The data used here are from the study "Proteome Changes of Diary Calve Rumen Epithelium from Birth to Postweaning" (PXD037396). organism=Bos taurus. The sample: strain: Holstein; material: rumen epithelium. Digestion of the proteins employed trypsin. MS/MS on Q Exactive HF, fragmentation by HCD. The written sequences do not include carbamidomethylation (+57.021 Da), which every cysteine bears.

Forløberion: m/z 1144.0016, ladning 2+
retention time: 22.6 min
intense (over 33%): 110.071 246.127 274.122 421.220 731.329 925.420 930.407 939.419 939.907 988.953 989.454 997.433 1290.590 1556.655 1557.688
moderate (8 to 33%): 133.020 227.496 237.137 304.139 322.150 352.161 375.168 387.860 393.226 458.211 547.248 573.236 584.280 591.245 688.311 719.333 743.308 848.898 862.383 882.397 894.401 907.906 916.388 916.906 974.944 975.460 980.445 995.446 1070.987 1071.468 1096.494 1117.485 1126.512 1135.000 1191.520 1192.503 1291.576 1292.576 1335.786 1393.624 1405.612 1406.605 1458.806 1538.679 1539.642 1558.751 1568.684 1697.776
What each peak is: 547.248 is y4, 731.329 is y6, 894.401 is y7, 995.446 is y8, 1096.494 is y9, 1290.590 is y11, 1405.612 is y12, 1568.684 is y13, 848.898 is y14++, 274.122 is b2, 375.168 is b3, 591.245 is b5, 719.333 is b6, 882.397 is b7, 997.433 is b8, 1191.520 is b10, 1292.576 is b11, 1393.624 is b12, 1556.655 is b13, 939.419 is b16++, 988.953 is b17++, 458.211 is b4-H2O, 573.236 is b5-H2O, 688.311 is b12-H2O++, 1538.679 is b13-H2O, 1539.642 is b13-NH3, 862.383 is b15-NH3++, 930.407 is b16-H2O++, 980.445 is b17-NH3++, 246.127 is a2, 1135.000 is precursor-H2O++, 237.137 is internal-HV, 304.139 is internal-PSH-H2O, 322.150 is internal-PSH, 421.220 is internal-PSHV, 584.280 is internal-PSHVY, 110.071 is imm(H), 989.454 is b17++ iso1, 1406.605 is y12 iso1
Candidate sequences:
* CLTTDKYDGHTTYPSHVYE - firm, 99%
PTMs: only the fixed ones; Formula: C100H143N25O35S; Theoretical neutral mass: 2285.9899 Da; Mass error: -0.6 ppm; Intensity explained: 70%; Bonds covered: 13 of 18; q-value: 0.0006; Protein: Flavin reductase (NADPH) (BLVRB, P52556); Species: Bos taurus